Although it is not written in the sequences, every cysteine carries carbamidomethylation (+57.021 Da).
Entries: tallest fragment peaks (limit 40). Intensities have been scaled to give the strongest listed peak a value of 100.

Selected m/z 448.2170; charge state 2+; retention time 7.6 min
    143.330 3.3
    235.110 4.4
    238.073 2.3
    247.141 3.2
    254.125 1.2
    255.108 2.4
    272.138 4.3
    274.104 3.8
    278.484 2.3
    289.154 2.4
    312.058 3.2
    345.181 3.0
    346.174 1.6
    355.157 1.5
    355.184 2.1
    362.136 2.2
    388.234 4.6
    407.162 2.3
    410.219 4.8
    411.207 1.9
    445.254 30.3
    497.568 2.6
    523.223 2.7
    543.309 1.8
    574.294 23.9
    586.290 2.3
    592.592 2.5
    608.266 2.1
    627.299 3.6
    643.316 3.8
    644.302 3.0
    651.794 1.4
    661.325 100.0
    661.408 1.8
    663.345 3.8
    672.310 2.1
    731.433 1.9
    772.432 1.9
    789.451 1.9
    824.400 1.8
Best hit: AYSEGVNR (confident)
Intensity explained: 71%
Protein match: Citrate synthase (CS, A0AC11AV61)
Taxon: Ovis aries
Precursor neutral mass: 894.419 Da
Stretches of unproven order: V6-R8
Ion assignments:
| m/z | ion |
|---|---|
| 388.234 | y3 |
| 445.254 | y4 |
| 574.294 | y5 |
| 661.325 | y6 |
| 824.400 | y7 |
| 235.110 | b2 |
| 272.138 | y2-17 |
| 643.316 | y6-18 |
| 644.302 | y6-17 |
| 274.104 | internal SEG |

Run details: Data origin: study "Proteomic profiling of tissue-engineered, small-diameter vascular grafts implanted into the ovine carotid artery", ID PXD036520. Material from Ovis aries was analysed. Peptides were generated by digestion with trypsin. MS used: timsTOF Pro.